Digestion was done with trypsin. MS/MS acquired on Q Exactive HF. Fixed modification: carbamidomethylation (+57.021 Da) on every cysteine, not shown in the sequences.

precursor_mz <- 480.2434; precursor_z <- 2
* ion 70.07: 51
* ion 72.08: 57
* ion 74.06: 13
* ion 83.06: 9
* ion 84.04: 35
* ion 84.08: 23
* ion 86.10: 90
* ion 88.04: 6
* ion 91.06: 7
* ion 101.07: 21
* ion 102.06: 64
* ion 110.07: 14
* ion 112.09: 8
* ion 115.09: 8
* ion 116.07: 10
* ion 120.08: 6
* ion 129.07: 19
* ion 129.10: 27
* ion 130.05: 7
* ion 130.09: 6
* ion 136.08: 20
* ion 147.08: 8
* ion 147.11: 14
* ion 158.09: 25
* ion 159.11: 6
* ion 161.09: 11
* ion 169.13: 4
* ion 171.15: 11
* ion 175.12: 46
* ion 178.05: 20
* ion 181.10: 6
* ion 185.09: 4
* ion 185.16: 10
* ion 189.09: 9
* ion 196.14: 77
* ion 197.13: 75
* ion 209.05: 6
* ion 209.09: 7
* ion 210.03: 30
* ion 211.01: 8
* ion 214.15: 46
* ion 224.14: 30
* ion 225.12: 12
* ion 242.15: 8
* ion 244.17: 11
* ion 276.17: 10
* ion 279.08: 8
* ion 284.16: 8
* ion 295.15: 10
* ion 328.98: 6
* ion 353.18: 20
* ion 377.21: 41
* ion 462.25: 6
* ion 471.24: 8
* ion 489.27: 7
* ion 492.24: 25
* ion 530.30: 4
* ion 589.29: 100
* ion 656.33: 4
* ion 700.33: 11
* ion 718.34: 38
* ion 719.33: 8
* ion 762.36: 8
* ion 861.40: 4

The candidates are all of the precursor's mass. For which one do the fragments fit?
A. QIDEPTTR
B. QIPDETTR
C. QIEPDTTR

QIEPDTTR, option C. Matched b and y ions per candidate: 5 for A, 5 for B and 8 for C.

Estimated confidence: 0.99
Interpreted peaks:
m/z 70.07: P immonium
m/z 74.06: T immonium
m/z 84.04: E-H2O immonium
m/z 86.10: L/I immonium
m/z 88.04: D immonium
m/z 101.07: a(1)
m/z 102.06: E immonium
m/z 112.09: R-NH3 immonium
m/z 158.09: y(1)-NH3
m/z 175.12: y(1)
m/z 214.15: a(2)
m/z 224.14: b(2)-H2O
m/z 225.12: b(2)-NH3
m/z 242.15: b(2)
m/z 276.17: y(2)
m/z 295.15: y(5)++
m/z 353.18: b(3)-H2O
m/z 377.21: y(3)
m/z 471.24: p-H2O++
m/z 492.24: y(4)
m/z 589.29: y(5)
m/z 700.33: y(6)-H2O
m/z 718.34: y(6)